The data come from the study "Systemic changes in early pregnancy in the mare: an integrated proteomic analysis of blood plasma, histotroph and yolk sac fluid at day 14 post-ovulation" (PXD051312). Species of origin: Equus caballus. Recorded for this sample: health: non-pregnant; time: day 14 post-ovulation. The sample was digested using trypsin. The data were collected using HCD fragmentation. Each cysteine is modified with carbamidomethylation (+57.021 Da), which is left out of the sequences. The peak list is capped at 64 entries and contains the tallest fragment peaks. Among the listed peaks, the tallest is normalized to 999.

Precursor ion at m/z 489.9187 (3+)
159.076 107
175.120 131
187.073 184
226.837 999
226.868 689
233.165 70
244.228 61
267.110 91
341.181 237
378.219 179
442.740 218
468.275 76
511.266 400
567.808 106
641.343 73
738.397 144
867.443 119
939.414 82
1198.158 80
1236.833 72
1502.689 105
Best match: GEFLHEGGGVRGPR
Chance of being right: 90%
Formula: C63H98N22O19
Matched intensity: 43%
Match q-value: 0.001
From protein: Fibrinogen alpha chain (FGA, A0A3Q2HTG2)
Location: 22-35
Organism: Equus caballus
Order taken from the database: G1-E2, G7-P13
Fragment assignments: 175.120 [y1+] | 378.219 [y8++] | 442.740 [y9++] | 511.266 [y10++] | 567.808 [y11++] | 641.343 [y12++] | 187.073 [b2+] | 468.275 [y4-NH3+] | 738.397 [y8-NH3+] | 867.443 [y9-NH3+] | 159.076 [a2+] | 267.110 [int(HE)]